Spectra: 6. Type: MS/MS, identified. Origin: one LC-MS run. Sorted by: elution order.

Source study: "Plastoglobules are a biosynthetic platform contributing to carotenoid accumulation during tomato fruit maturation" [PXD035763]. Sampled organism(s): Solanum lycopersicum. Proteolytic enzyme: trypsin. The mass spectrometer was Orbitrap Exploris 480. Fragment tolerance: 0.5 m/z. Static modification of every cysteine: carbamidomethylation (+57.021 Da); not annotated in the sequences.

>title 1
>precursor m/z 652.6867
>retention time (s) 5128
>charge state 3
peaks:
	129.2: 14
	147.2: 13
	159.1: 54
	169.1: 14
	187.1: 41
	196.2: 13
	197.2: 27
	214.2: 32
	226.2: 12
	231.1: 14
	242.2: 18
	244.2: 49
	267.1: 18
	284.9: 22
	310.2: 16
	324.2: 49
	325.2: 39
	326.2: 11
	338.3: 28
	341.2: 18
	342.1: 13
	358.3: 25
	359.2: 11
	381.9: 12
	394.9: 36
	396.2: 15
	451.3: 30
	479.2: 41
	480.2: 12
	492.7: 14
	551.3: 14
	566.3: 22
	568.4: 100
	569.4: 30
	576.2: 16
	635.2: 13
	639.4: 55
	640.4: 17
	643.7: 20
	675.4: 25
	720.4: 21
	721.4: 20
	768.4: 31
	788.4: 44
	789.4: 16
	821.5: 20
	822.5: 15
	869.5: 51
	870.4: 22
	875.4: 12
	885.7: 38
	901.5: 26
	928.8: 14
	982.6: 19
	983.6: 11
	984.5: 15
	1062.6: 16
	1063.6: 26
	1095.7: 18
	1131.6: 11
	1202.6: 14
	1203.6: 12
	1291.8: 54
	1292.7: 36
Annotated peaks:
| m/z | ion |
|---|---|
| 147.2 | y1 +K |
| 244.2 | y2 +P |
| 358.3 | y3 +N |
| 568.4 | y5 +PL |
| 284.9 | y5²⁺ |
| 639.4 | y6 +A |
| 768.4 | y7 +E |
| 869.5 | y8 +T |
| 982.6 | y9 +L |
| 1095.7 | y10 +L |
| 1291.8 | y12 +PV |
| 885.7 | y16²⁺ |
| 187.1 | b2 +VS |
| 381.9 | b7²⁺ |
| 129.2 | y1-H2O |
| 226.2 | y2-H2O |
| 341.2 | y3-NH3 |
| 551.3 | y5-NH3 |
| 169.1 | b2-H2O |
| 159.1 | a2 |
| 569.4 | y5 M+1 |
| 640.4 | y6 M+1 |
| 870.4 | y8 M+1 |
| 983.6 | y9 M+1 |
| 1292.7 | y12 M+1 |
Sequence: VSPDEHPVLLTEAPLNPK - 0.99

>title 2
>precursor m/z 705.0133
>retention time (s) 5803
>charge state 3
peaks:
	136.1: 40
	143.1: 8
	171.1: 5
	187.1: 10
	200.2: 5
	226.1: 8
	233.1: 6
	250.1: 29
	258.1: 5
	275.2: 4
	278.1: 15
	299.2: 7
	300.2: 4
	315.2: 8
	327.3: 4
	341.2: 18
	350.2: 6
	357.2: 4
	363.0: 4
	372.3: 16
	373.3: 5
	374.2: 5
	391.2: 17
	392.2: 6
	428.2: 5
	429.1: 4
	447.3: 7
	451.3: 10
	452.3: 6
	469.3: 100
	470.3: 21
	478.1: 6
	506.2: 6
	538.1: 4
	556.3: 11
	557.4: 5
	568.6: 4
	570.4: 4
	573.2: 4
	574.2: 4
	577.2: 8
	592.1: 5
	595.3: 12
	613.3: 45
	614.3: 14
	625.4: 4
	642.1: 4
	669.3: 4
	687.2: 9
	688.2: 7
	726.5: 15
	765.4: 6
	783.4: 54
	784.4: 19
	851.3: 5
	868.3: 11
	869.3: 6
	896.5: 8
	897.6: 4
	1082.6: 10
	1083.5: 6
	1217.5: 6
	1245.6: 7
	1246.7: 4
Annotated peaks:
| m/z | ion |
|---|---|
| 275.2 | y2 +QK |
| 372.3 | y3 +P |
| 469.3 | y4 +P |
| 556.3 | y5 +S |
| 613.3 | y6 +G |
| 726.5 | y7 +I |
| 783.4 | y8 +G |
| 896.5 | y9 +I |
| 1082.6 | y11 +GE |
| 1245.6 | y12 +Y |
| 278.1 | b2 +NY |
| 391.2 | b3 +L |
| 506.2 | b4 +D |
| 577.2 | b5 +A |
| 868.3 | b7 +QY |
| 1217.5 | b10 +YGE |
| 258.1 | y2-NH3 |
| 451.3 | y4-H2O |
| 595.3 | y6-H2O |
| 765.4 | y8-H2O |
| 851.3 | b7-NH3 |
| 250.1 | a2 |
| 136.1 | immonium Y |
| 470.3 | y4 M+1 |
| 557.4 | y5 M+1 |
| 614.3 | y6 M+1 |
| 784.4 | y8 M+1 |
| 869.3 | b7 M+1 |
| 897.6 | y9 M+1 |
| 1083.5 | y11 M+1 |
| 1246.7 | y12 M+1 |
Sequence: NYLDAQYYGEIGIGSPPQK - 0.99

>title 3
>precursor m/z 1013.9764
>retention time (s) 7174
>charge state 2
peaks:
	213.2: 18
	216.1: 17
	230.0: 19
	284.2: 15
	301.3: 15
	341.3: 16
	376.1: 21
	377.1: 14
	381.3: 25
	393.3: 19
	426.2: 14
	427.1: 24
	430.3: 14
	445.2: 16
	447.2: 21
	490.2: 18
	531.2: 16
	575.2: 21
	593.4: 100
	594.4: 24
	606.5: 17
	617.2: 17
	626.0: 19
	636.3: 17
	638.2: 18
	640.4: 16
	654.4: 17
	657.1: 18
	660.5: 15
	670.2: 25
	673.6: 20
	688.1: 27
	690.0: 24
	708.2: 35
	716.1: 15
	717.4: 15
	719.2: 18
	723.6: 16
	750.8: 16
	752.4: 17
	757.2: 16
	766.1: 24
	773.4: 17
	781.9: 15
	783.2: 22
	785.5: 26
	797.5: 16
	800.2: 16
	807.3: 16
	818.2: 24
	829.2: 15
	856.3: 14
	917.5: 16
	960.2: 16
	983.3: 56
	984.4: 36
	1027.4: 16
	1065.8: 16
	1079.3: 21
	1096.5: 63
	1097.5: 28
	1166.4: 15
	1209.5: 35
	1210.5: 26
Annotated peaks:
| m/z | ion |
|---|---|
| 381.3 | y3 +YAK |
| 593.4 | y5 +PD |
| 708.2 | y6 +D |
| 983.3 | y8 +CD |
| 1096.5 | y9 +I |
| 1209.5 | y10 +L |
| 216.1 | b3 +AGS |
| 818.2 | b8 |
| 575.2 | y5-H2O |
| 1027.4 | b10-NH3 |
| 301.3 | a4 |
| 594.4 | y5 M+1 |
| 984.4 | y8 M+1 |
| 1097.5 | y9 M+1 |
| 1210.5 | y10 M+1 |
Sequence: AGSLFDNILICDDPDYAK - 0.90

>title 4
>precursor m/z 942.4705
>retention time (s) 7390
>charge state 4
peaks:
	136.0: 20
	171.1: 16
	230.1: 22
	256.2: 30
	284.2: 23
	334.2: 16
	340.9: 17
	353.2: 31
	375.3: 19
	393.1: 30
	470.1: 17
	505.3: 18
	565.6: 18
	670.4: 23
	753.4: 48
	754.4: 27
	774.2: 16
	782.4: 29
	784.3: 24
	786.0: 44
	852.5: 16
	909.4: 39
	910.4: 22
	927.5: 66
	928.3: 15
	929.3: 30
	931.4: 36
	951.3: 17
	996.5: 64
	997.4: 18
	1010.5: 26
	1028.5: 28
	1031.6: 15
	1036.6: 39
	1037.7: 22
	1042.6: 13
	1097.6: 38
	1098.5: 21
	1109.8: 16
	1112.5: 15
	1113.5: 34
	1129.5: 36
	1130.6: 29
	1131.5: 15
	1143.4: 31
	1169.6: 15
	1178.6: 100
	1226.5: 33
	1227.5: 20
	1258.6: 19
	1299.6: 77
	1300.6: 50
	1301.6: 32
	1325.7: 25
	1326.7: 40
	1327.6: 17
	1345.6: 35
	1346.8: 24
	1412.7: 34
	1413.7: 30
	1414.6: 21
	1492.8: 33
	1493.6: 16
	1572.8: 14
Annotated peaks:
| m/z | ion |
|---|---|
| 505.3 | y4 |
| 753.4 | y6 +FT |
| 852.5 | y7 +V |
| 909.4 | y8 +G |
| 1010.5 | y9 +T |
| 1097.6 | y10 +S |
| 1226.5 | y11 +E |
| 1325.7 | y12 +V |
| 1036.6 | y20²⁺ |
| 1129.5 | y21²⁺ +W |
| 786.0 | y22³⁺ +P |
| 171.1 | b2 +AV |
| 1299.6 | b12 |
| 1412.7 | b13 +I |
| 670.4 | b7-H2O |
| 1492.8 | b14-NH3 |
| 996.5 | b19-H2O²⁺ |
| 1326.7 | b25-H2O²⁺ |
| 754.4 | y6 M+1 |
| 910.4 | y8 M+1 |
| 1227.5 | y11 M+1 |
| 1300.6 | b12 M+1 |
| 1413.7 | b13 M+1 |
| 1493.6 | b14-NH3 M+1 |
Sequence: AVTVFGIRNPEDIPWGEAGADFVVESTGVFTDKDK - 0.90

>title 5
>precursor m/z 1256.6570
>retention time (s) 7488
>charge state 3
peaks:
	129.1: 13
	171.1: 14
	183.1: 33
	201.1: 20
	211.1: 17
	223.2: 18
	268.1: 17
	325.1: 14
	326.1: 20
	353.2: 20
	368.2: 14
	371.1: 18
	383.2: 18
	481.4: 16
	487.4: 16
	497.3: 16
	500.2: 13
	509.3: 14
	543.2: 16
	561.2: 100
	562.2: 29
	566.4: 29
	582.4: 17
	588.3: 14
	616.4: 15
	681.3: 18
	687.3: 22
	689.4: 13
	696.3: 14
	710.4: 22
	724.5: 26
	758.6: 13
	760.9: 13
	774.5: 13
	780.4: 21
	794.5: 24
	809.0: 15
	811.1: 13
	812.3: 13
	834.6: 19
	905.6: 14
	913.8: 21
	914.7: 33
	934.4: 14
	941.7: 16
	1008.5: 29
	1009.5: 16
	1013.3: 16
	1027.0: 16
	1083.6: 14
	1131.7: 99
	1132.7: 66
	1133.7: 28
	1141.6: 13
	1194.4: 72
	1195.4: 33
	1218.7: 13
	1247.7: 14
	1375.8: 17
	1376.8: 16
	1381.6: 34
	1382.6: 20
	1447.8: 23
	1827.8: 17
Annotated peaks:
| m/z | ion |
|---|---|
| 487.4 | y4 |
| 616.4 | y5 +E |
| 687.3 | y6 +A |
| 834.6 | y7 +F |
| 905.6 | y8 +A |
| 1131.7 | y10 +PE |
| 1375.8 | y12 +ED |
| 780.4 | y14²⁺ +LA |
| 809.0 | y15²⁺ +G |
| 1194.4 | y23²⁺ |
| 1827.8 | y36²⁺ |
| 509.3 | b6 |
| 566.4 | b7 +G |
| 794.5 | b9 +EV |
| 1008.5 | b11 +VD |
| 1218.7 | b13 +PL |
| 1381.6 | b14 +Y |
| 129.1 | y1-H2O |
| 368.2 | a5 |
| 481.4 | a6 |
| 1009.5 | b11 M+1 |
| 1132.7 | y10 M+1 |
| 1376.8 | y12 M+1 |
| 1382.6 | b14 M+1 |
Sequence: IAGGPLGEVVDPLYPGGSFDPLGLAEDPEAFAELKVK - 0.90

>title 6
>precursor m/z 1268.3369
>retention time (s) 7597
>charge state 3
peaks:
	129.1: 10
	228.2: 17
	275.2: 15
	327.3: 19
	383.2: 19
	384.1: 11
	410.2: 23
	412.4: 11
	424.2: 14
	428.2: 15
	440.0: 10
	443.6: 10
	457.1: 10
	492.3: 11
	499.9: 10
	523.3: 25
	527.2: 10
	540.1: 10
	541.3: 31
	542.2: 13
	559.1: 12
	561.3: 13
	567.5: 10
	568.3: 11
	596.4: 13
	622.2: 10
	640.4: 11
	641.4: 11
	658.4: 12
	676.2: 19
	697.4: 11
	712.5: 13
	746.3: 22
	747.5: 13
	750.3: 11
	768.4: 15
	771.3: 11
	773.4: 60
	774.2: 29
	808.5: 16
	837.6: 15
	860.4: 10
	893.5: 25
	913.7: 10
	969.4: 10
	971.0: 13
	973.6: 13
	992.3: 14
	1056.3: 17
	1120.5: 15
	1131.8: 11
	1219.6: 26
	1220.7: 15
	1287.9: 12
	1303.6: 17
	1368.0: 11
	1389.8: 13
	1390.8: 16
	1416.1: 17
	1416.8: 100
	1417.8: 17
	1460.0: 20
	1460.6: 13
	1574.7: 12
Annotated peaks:
| m/z | ion |
|---|---|
| 275.2 | y2 +KK |
| 746.3 | y6 |
| 893.5 | y7 +F |
| 992.3 | y8 +V |
| 1120.5 | y9 +Q |
| 1219.6 | y10 +V |
| 1389.8 | y12 +GI |
| 1368.0 | y26²⁺ |
| 1416.1 | y27²⁺ +P |
| 1460.0 | y28²⁺ +S |
| 973.6 | y28³⁺ |
| 559.1 | b6 |
| 658.4 | b7 +V |
| 971.0 | b21²⁺ |
| 428.2 | b5-H2O |
| 541.3 | b6-H2O |
| 697.4 | b8-H2O |
| 768.4 | b9-H2O |
| 542.2 | b6-H2O M+1 |
| 1220.7 | y10 M+1 |
Sequence: TGSVTIVGAVSPPGGDFSDPVTSATLGIVQVFWGLDKK - 0.90